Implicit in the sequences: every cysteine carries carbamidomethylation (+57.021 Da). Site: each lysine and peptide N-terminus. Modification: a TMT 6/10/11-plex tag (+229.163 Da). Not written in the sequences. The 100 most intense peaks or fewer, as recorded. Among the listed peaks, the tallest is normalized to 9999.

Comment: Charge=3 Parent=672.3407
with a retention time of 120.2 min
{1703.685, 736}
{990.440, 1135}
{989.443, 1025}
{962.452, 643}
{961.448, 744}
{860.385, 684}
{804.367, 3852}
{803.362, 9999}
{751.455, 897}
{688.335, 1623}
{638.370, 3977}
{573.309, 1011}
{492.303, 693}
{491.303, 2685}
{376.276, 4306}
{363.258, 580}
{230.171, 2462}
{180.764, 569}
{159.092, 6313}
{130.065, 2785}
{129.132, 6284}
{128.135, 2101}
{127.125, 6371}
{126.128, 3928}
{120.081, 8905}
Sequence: DIDDDWFQLFDK
Conf.: 0.99
Theoretical neutral mass: 2014.0090 Da | Precursor error: -4.3 ppm | Intensity explained: 93% | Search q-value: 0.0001 | Source protein: Protein 4.1b isoform X1 (epb41b, A0AC58HFH4) | Organism: Danio rerio | Precursor neutral mass: 2014.000 Da | Residues whose order the peaks leave open: D1-D3, F7-Q8
Peak assignments: 120.081 imm F, 126.128 reporter ion, 127.125 reporter ion, 128.135 reporter ion, 129.132 reporter ion, 159.092 imm W, 230.171 tag ion, 376.276 y_1, 491.303 y_2, 492.303 y_2 isotope, 573.309 b_3, 638.370 y_3, 688.335 b_4, 751.455 y_4, 803.362 b_5, 804.367 b_5 isotope, 961.448 a_6, 962.452 a_6 isotope, 989.443 b_6, 990.440 b_6 isotope

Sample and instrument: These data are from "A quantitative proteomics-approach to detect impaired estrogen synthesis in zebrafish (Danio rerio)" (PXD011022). In terms of species, the sample is from Danio rerio. Conditions of this sample: material: liver; time: 21 days exposure. The peptides result from digestion with trypsin. Instrument used: Q Exactive.